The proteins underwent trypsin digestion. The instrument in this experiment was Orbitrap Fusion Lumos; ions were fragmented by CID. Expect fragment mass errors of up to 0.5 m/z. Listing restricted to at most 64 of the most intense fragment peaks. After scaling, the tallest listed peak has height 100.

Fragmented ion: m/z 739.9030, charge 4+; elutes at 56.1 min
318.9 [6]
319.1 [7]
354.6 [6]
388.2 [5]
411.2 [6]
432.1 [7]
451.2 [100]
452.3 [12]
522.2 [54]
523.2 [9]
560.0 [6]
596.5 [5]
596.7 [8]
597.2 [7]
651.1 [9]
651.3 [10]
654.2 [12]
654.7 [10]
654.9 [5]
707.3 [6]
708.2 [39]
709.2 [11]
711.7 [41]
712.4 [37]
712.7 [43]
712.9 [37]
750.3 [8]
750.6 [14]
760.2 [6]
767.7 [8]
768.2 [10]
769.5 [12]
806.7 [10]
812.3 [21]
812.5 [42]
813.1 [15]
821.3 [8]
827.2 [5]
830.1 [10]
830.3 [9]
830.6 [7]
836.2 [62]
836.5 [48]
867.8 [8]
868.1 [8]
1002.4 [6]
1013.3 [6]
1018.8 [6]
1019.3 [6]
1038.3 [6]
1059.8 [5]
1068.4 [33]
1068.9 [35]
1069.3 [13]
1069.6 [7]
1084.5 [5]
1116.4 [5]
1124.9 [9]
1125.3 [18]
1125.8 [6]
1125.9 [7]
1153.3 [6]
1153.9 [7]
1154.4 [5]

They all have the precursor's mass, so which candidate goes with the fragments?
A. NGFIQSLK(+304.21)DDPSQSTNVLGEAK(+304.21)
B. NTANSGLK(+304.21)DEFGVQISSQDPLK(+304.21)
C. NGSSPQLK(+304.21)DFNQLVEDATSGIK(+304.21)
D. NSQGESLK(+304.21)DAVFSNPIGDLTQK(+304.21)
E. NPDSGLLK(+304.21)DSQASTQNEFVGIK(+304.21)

A, namely NGFIQSLK(+304.21)DDPSQSTNVLGEAK(+304.21). The b and y ions that match come to 20 for A, 4 for B, 6 for C, 2 for D and 3 for E.

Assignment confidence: 99%
Ion assignments: 451.2 y1, 522.2 y2, 711.7 b10(2+), 708.2 y4, 1068.9 b17(2+), 1125.3 b18(2+), 452.3 y1 iso1, 654.2 b9(2+), 709.2 y4 iso1, 768.2 y12(2+), 651.3 y3, 523.2 y2 iso1, 821.3 y5, 596.7 b8(2+), 868.1 b13(2+), 432.1 b4, 319.1 b3, 411.2 y5(2+), 354.6 y4(2+), 1018.8 b16(2+)